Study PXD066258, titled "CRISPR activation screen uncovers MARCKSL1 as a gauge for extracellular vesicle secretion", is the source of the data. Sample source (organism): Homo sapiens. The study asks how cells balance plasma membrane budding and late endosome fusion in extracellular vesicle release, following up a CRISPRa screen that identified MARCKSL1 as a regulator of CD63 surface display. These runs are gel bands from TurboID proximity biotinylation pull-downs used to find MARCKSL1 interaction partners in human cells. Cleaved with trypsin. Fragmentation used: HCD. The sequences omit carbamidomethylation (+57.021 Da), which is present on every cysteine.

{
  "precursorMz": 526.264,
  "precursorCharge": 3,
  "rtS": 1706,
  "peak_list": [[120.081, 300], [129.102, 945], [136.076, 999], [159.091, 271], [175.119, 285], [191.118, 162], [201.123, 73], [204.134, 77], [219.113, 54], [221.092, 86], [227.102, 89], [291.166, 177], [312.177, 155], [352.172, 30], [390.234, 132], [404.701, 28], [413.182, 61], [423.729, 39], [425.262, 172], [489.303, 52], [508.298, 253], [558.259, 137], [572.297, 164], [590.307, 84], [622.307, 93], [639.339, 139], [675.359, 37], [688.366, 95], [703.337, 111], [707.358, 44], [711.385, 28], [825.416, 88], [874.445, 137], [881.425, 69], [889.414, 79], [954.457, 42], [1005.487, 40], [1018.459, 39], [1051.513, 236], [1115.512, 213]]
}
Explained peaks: 175.119 (y1), 312.177 (y2), 425.262 (y3), 572.297 (y4), 703.337 (y5), 352.172 (y5^2), 889.414 (y6), 1018.459 (y7), 1115.512 (y8), 558.259 (y8^2), 622.307 (y9^2), 707.358 (y11^2), 221.092 (b2), 688.366 (b6), 874.445 (b7), 1005.487 (b8), 508.298 (y4-CH4SO), 639.339 (y5-CH4SO), 825.416 (y6-CH4SO), 954.457 (y7-CH4SO), 1051.513 (y8-CH4SO), 590.307 (y9-CH4SO^2), 675.359 (y11-CH4SO^2), 227.102 (int PE), 413.182 (int PEW), 136.076 (imm. Y), 159.091 (imm. W)
Proposed peptide: YGIKPEWMM(ox)IHR, probability 0.98
Molecular formula: C72H109N19O17S2 | Explained intensity: 66% | Backbone bonds with an ion: 11 of 11 | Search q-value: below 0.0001 | Measured neutral mass: 1575.770 Da